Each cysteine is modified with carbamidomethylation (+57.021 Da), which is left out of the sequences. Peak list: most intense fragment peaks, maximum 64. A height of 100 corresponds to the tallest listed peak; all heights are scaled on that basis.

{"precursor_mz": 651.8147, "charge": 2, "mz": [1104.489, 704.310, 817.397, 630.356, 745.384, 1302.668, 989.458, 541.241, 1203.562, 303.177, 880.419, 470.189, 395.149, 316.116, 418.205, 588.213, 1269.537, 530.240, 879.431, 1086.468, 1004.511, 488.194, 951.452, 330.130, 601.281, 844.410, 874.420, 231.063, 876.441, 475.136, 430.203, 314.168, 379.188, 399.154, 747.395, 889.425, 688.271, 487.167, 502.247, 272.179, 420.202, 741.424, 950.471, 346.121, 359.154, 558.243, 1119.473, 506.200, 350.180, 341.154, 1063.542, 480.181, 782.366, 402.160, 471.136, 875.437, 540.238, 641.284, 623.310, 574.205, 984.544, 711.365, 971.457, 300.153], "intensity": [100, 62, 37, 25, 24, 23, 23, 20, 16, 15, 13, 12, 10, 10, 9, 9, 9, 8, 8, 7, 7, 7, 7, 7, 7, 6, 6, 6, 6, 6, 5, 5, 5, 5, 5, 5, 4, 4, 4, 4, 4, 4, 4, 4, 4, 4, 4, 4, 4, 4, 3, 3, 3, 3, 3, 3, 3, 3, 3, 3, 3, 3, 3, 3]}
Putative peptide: VVDDEDLVDQR (confidence 0.99)
Chemical formula: C53H87N15O23 | Theoretical neutral mass: 1301.6099 Da | From protein: Coiled-coil domain-containing protein 80 (CCDC80, Q76M96) | Taxon: Homo sapiens
Assignments: y2 at 303.177, y3 at 418.205, y5 at 630.356, y6 at 745.384, y7 at 874.420, y8 at 989.458, y9 at 1104.489, y10 at 1203.562, b3 at 314.168, b5 at 558.243, y8-H2O at 971.457, y9-H2O at 1086.468, b5-H2O at 540.238, VDD internal at 330.130

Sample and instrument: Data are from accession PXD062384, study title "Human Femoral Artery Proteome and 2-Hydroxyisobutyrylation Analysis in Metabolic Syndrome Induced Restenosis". Sampled organism(s): Homo sapiens. Tissue ground in liquid nitrogen, lysed in Triton X-100 buffer with protease inhibitors, acetone precipitated, trypsin digested, reduced and alkylated, desalted on Strata X SPE; Khib peptide enrichment for the modification analysis; timsTOF Pro LC-MS/MS. Proteolytic enzyme: trypsin. Measurements were performed with timsTOF Pro as the instrument. The peak lists were processed by MaxQuant, which moves fragments of known charge to their 1+ m/z.